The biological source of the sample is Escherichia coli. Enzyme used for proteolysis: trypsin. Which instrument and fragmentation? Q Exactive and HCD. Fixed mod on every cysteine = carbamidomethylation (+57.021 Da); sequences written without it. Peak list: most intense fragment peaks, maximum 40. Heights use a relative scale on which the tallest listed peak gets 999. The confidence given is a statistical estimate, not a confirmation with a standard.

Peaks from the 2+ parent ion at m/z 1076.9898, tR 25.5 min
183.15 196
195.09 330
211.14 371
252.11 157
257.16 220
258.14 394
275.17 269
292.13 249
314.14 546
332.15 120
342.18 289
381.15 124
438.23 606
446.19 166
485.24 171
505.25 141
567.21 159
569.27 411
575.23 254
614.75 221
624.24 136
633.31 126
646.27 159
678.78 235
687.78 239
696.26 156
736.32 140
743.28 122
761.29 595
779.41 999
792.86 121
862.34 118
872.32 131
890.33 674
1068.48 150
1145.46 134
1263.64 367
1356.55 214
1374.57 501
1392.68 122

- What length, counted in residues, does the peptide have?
  Number of residues: 19.

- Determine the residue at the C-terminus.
  K, lysine.

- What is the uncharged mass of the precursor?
  Applying (m/z − 1.00728) × 2 yields 2151.965 Da.

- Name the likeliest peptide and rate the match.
  HGHNEADEPSATQPLMYQK
Match confidence: 99%
Lower-ranked matches: nothing close

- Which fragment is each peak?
  779.41 [y6] | 890.33 [b8] | 438.23 [y3] | 761.29 [b7] | 314.14 [b3-H2O] | 1374.57 [b13] | 569.27 [y4] | 258.14 [y2-NH3] | 211.14 [internal PL] | 1263.64 [y11] | 195.09 [b2] | 342.18 [internal PLM] | 275.17 [y2] | 575.23 [b5] | 292.13 [internal YQ] | 687.78 [b13 2+] | 678.78 [b13-H2O 2+] | 614.75 [b12-H2O 2+] | 257.16 [y2-H2O] | 1356.55 [b13-H2O] | 183.15 [internal PL-CO] | 485.24 [internal PSATQ] | 446.19 [b4] | 646.27 [b6] | 252.11 [internal HN] | 1068.48 [parent-NH3 2+] | 505.25 [internal PLMY] | 736.32 [b14 2+] | 1145.46 [b11] | 872.32 [b8-H2O] | 633.31 [internal PLMYQ] | 381.15 [internal HNE] | 1392.68 [y12] | 743.28 [b7-H2O] | 792.86 [b15 2+] | 332.15 [b3] | 862.34 [a8]

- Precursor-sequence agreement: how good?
  The calculated value is m/z 1076.9895, and the resulting error is +0.3 ppm.

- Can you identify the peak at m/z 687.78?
  m/z 687.78 is b13 2+: the first 13 residues (HGHNEADEPSATQ), charge 2+.